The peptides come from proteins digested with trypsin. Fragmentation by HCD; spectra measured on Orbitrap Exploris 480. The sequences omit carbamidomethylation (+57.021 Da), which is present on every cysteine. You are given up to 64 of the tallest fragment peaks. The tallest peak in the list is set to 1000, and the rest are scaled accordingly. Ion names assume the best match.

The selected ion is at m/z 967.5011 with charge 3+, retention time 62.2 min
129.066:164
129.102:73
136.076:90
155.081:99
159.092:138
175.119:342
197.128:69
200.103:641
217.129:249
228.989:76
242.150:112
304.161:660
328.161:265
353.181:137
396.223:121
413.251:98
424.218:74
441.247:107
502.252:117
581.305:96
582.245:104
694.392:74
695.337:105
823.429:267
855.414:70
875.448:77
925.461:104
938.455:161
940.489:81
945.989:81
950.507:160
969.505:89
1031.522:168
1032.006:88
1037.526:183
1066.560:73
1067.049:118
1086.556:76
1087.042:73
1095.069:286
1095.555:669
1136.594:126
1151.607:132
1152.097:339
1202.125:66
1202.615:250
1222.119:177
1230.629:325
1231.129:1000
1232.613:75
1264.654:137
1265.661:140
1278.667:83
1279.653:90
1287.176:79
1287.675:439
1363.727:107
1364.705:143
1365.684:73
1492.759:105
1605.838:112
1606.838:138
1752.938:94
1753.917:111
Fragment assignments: y2 at 304.161 | b3 at 200.103 | y1 at 175.119 | y22++ at 1230.629 | y19++ at 1095.069 | y6 at 823.429 | b4 at 328.161 | y8 at 1037.526 | y22-NH3++ at 1222.119 | b2 at 129.066 | y7 at 938.455 | y10 iso1 at 1265.661 | y13 iso1 at 1606.838 | y10 at 1264.654 | y20++ at 1151.607 | y9 at 1136.594 | y13 at 1605.838 | int(QL) at 242.150 | y11 at 1363.727 | b5 at 441.247 | y5 at 695.337 | y12 at 1492.759 | y4 at 582.245 | a5 at 413.251 | b7-H2O at 581.305 | y14 at 1752.938 | Imm-Y at 136.076 | y23-NH3++ at 1278.667 | y23++ at 1287.176 | y19-NH3++ at 1086.556 | b8-H2O at 694.392 | b5-NH3 at 424.218 | y18++ at 1066.560 | y21++ at 1202.125
Peptide: GAAQLGTLGAGNHFLEVQVVDKIYDER
Certainty: 99%
PTMs: none | Precursor error: -0.5 ppm | Matched intensity: 52% | Backbone bonds with an ion: 21 of 26